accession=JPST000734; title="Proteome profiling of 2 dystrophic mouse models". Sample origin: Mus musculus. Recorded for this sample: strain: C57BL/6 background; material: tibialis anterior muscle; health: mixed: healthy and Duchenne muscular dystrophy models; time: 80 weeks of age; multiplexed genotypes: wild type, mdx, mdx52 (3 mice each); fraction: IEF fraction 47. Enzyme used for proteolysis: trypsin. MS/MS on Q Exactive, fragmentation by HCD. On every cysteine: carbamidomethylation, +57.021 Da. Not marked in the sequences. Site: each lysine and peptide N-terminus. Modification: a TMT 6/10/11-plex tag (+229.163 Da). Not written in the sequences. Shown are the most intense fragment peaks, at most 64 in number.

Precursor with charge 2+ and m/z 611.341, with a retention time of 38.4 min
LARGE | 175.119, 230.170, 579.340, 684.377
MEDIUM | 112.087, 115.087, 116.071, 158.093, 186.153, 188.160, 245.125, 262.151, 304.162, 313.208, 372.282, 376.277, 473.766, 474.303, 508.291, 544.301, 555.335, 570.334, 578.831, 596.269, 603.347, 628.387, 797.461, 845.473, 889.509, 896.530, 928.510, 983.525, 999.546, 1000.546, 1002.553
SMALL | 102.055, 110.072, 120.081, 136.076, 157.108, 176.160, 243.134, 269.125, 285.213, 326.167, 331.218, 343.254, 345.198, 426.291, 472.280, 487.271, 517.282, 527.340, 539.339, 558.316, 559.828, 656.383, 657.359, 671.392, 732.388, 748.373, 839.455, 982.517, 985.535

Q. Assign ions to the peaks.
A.
imm. E: 102.055
imm. R-NH3: 112.087
y1-H2O: 157.108
y1-NH3: 158.093
y1: 175.119
whole tag: 230.170
y2-NH3: 245.125
y2: 262.151
b2-CH4SO: 426.291
b2-H2O: 472.280
y4: 474.303
b3-CH4SO: 555.335
parent-CH4SO^2: 579.340
y5: 603.347
b4-CH4SO: 684.377
y6: 732.388
b4: 748.373
b5-CH4SO: 797.461
y7: 845.473
b6-CH4SO: 896.530

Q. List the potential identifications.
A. M(ox)LEELVSR
Chance of being right: 99%

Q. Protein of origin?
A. TBC1 domain family member 22A (Tbc1d22a, Q8R5A6), residues 390 to 397.

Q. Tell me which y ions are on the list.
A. y1, y2, y4, y5, y6 and y7.

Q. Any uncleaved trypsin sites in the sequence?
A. None were missed.

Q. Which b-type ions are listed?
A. b4.